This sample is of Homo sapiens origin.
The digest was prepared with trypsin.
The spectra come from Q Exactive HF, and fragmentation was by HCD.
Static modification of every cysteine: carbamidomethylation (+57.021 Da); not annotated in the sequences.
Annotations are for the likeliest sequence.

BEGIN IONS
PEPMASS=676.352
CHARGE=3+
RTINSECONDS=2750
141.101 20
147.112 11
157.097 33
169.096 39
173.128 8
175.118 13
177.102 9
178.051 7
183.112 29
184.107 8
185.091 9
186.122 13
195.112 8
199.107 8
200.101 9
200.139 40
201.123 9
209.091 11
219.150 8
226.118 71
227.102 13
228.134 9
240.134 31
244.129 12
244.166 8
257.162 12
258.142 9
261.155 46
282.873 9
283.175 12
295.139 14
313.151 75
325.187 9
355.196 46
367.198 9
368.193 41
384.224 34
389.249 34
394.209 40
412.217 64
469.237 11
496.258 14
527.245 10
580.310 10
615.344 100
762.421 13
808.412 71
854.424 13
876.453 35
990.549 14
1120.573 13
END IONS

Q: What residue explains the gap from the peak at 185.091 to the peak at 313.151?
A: The peaks are 128.060 apart, matching glutamine (Q) with residue mass 128.059.

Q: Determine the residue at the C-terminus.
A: It is lysine (K).

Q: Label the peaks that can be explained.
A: PA-28 internal = 141.101; y1 = 147.112; a2 = 157.097; PA internal = 169.096; b2 = 185.091; PE-28 internal = 199.107; AQ internal = 200.101; QV-28 internal = 200.139; PE-18 internal = 209.091; PQ internal = 226.118; PE internal = 227.102; QV internal = 228.134; PAA internal = 240.134; y2-17 = 244.129; EK internal = 258.142; y2 = 261.155; b3-18 = 295.139; b3 = 313.151; PQV internal = 325.187; PEK internal = 355.196; PAAQ internal = 368.193; a4 = 384.224; y3 = 389.249; b4-18 = 394.209; b4 = 412.217; PEKN internal = 469.237; b6 = 580.310; y5 = 615.344; y14(2+) = 808.412; y7 = 876.453; y9 = 1120.573

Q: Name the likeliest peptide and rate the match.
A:
1) SPQVPAAQQMLNFPEKNK (99%)